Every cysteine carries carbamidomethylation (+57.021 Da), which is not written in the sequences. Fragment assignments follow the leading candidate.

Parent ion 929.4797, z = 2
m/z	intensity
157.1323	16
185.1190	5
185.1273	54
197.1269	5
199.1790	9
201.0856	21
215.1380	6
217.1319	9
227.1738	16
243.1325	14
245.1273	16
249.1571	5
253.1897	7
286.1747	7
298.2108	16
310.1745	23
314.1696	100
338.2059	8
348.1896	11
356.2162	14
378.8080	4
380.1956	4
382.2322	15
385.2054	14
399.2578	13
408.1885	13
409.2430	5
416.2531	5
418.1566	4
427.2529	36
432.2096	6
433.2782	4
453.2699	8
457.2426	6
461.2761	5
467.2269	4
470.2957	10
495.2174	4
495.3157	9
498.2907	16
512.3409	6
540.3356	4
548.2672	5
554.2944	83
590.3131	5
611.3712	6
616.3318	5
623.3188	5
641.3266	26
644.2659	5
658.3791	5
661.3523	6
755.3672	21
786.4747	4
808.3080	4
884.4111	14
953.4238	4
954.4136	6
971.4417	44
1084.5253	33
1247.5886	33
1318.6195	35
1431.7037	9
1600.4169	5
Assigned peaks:
m/z 310.1745: y2+
m/z 457.2426: y3+
m/z 554.2944: y4+
m/z 641.3266: y5+
m/z 755.3672: y6+
m/z 884.4111: y7+
m/z 971.4417: y8+
m/z 1084.5253: y9+
m/z 1247.5886: y10+
m/z 1318.6195: y11+
m/z 1431.7037: y12+
m/z 185.1273: b2+
m/z 314.1696: b3+
m/z 427.2529: b4+
m/z 540.3356: b5+
m/z 611.3712: b6+
m/z 623.3188: y5-H2O+
m/z 953.4238: y8-H2O+
m/z 954.4136: y8-NH3+
m/z 409.2430: b4-H2O+
m/z 157.1323: a2+
m/z 286.1747: a3+
m/z 399.2578: a4+
m/z 512.3409: a5+
m/z 199.1790: int(LL-CO)
m/z 201.0856: int(AE)
m/z 215.1380: int(EL-CO)
m/z 217.1319: int(PF-CO)
m/z 227.1738: int(LL)
m/z 243.1325: int(EL)
m/z 245.1273: int(PF)
m/z 298.2108: int(LLA)
m/z 338.2059: int(ELL-H2O)
m/z 348.1896: int(LAY)
m/z 356.2162: int(ELL)
m/z 408.1885: int(PFY)
m/z 418.1566: int(SENS)
m/z 461.2761: int(LLAY)
m/z 495.2174: int(SPFY)
Interpretation: LAELLAYISENSPFYK
Reliability: 99%
Other contenders: none
Mods: none; Formula: C88H132N18O26; Calculated mass: 1856.9560 Da; Precursor error: -6.0 ppm; Explained intensity: 82%; Backbone bonds with an ion: 13 of 15; Source protein: Phenylacetate--CoA ligase (Fjoh_1075, A5FL16); Protein positions: 21-36; Organism: Flavobacterium johnsoniae

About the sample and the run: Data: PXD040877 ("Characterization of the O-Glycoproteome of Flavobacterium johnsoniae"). The origin of the sample is Flavobacterium johnsoniae UW101. Conditions of this sample: strain: UW101; material: soluble fraction; extract: SDS-PAGE gel bands, trypsin digest. The proteins were cleaved with trypsin. Instrument used: Orbitrap Fusion Lumos.